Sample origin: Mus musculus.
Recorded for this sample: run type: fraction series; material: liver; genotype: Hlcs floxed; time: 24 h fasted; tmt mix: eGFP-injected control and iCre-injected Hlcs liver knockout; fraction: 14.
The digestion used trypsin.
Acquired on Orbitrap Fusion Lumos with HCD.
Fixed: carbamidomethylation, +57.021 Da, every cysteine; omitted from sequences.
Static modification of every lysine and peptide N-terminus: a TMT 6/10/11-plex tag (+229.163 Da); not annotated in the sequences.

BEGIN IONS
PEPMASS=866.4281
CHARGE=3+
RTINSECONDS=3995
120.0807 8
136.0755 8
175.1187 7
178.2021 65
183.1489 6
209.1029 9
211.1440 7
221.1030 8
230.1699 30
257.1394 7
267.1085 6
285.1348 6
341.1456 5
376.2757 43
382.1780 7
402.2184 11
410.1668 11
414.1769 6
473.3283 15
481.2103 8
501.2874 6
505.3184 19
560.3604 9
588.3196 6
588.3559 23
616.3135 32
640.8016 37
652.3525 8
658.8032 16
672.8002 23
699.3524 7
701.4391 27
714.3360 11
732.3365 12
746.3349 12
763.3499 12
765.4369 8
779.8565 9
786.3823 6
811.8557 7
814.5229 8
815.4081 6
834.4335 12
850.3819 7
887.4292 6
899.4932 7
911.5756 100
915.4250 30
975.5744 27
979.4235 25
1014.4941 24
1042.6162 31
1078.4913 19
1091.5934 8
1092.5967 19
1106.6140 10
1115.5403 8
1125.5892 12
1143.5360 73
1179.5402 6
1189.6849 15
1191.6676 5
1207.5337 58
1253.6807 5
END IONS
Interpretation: GDVDM(ox)SEVEHFMPILM(ox)EK
Confidence in the match: 0.99
Modified residues: oxidation on M5 and oxidation on M16 | Chemical formula: C107[13C]8H183N23[15N]2O36S3 | Theoretical neutral mass: 2596.2629 Da | Mass error: -0.2 ppm | Protein: AP-1 complex subunit mu-1 (Ap1m1, P35585) | Residues: 23-40 | Organism: Mus musculus | Neutral mass: 2596.262 Da
Assigned peaks: y1 = 376.2757, y2 = 505.3184, y3 = 652.3525, y4 = 765.4369, y6 = 975.5744, y7 = 1106.6140, y8 = 1253.6807, b2 = 402.2184, b3 = 501.2874, b4 = 616.3135, b5 = 763.3499, b6 = 850.3819, b7 = 979.4235, b8 = 1078.4913, b9 = 1207.5337, b10^2 = 672.8002, b11^2 = 746.3349, b12^2 = 811.8557, y3-CH4SO = 588.3559, y4-CH4SO = 701.4391, y5-CH4SO = 814.5229, y6-CH4SO = 911.5756, y7-CH4SO = 1042.6162, y8-CH4SO = 1189.6849, b5-CH4SO = 699.3524, b6-CH4SO = 786.3823, b7-CH4SO = 915.4250, b8-CH4SO = 1014.4941, b9-CH4SO = 1143.5360, a4 = 588.3196, a9 = 1179.5402, EHF internal = 414.1769, Imm-F = 120.0807, cleaved tag = 230.1699